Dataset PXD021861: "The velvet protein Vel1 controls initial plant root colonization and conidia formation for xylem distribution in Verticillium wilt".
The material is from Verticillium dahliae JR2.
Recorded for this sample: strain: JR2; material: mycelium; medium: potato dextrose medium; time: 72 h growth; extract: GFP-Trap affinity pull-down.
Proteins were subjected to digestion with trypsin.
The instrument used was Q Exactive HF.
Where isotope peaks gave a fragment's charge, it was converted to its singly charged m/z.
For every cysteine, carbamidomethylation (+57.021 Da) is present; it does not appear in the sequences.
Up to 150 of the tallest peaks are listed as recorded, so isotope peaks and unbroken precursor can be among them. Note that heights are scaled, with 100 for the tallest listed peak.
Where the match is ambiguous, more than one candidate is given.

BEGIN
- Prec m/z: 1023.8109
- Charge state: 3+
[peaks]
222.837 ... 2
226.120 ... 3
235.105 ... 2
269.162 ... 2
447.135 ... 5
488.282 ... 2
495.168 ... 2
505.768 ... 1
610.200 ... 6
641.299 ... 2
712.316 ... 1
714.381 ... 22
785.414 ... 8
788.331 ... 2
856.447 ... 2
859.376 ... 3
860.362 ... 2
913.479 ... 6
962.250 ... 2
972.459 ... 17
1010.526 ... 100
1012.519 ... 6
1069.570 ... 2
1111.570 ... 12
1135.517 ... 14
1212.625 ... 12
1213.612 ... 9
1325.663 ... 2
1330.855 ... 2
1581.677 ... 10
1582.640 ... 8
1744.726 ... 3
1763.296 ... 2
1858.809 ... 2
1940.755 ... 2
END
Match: DFIGHAM(ox)ALYTDDDYLTTPGAAPEAIER - 0.99
Modified residues: oxidation on M7 | Chemical formula: C135H201N33O47S | Calculated monoisotopic mass: 3068.4073 Da | Error: +1.2 ppm | Intensity explained: 82% | Backbone bonds with an ion: 15 of 27 | Organism: Verticillium dahliae | Precursor neutral mass: 3068.411 Da | Residues whose order the peaks leave open: D1-A6, T11-D14, P23-E24, A25-R28
Assigned peaks: 488.282 = y4, 714.381 = y6, 785.414 = y7, 856.447 = y8, 913.479 = y9, 1010.526 = y10, 505.768 = y10^2, 1111.570 = y11, 1212.625 = y12, 641.299 = b6, 788.331 = b7, 859.376 = b8, 972.459 = b9, 1135.517 = b10, 1581.677 = b14, 1744.726 = b15, 235.105 = a2, 226.120 = int PGA, 447.135 = int TDDD, 495.168 = int YTDD